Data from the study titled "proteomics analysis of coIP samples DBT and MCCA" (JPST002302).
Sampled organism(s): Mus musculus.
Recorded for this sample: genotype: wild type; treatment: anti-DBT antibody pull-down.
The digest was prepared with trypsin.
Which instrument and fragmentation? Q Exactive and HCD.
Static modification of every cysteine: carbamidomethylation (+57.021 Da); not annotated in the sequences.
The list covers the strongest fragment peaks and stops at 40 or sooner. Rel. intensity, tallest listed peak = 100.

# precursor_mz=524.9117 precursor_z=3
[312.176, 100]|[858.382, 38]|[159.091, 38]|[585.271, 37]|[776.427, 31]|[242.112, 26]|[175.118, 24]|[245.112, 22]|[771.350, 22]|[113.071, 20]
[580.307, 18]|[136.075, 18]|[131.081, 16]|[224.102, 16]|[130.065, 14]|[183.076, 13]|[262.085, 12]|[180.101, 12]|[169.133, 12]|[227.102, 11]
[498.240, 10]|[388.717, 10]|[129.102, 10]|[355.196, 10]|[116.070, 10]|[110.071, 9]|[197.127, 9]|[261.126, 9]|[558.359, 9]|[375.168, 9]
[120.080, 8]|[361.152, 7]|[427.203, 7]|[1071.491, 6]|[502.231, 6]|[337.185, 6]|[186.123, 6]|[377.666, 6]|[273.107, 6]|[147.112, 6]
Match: [+42.0106]-AQIM[+15.9949]NVSWSADHR (prob. 85%)
Formula: C66H101N21O22S; Share of listed intensity explained: 60%; Backbone bonds with an ion: 10 of 12; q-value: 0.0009; Organism: Mus musculus; Neutral mass: 1571.713 Da; Stretches of unproven order: A1-Q2, N5-V6
What each peak is: 175.12 = y(1) | 312.18 = y(2) | 427.20 = y(3) | 498.24 = y(4) | 585.27 = y(5) | 771.35 = y(6) | 858.38 = y(7) | 1071.49 = y(9) | 242.11 = b(2) | 355.20 = b(3) | 502.23 = b(4) | 377.67 = y(6)-NH3²⁺ | 224.10 = b(2)-H2O | 337.19 = b(3)-H2O | 261.13 = int(IM[+15.9949]) | 262.09 = int(M[+15.9949]N) | 361.15 = int(M[+15.9949]NV) | 375.17 = int(IM[+15.9949]N) | 110.07 = immonium H | 159.09 = immonium W